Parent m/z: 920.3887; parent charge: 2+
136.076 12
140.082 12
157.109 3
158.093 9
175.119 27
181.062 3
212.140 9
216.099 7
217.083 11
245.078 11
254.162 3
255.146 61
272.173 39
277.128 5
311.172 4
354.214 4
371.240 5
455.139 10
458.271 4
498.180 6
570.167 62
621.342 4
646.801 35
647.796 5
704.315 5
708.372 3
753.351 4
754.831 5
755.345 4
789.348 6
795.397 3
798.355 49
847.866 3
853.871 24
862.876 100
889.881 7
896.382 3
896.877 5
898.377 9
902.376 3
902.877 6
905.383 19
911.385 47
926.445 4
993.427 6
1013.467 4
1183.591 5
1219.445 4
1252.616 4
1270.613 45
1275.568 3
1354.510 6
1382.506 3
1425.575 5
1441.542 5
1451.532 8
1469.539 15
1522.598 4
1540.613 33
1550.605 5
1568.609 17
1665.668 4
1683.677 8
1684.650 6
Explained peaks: none
Top candidate: no reliable match

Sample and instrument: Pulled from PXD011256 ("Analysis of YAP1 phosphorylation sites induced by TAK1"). The sample material stems from Homo sapiens. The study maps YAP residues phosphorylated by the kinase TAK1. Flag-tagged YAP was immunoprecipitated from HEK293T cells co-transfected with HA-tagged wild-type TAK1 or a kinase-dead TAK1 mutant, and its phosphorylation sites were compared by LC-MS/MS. Anti-Flag immunoprecipitation of YAP from transfected HEK293T cells, trypsin digestion 16 h, C18 ZipTip desalting; nano-LC (Easy nLC, 12 cm C18 1.9 µm column) on LTQ Orbitrap Elite; label-free phosphosite quantitation by extracted ion chromatograms. The protein sample was treated with trypsin for digestion. Instrument = LTQ Orbitrap Elite; fragmentation = HCD.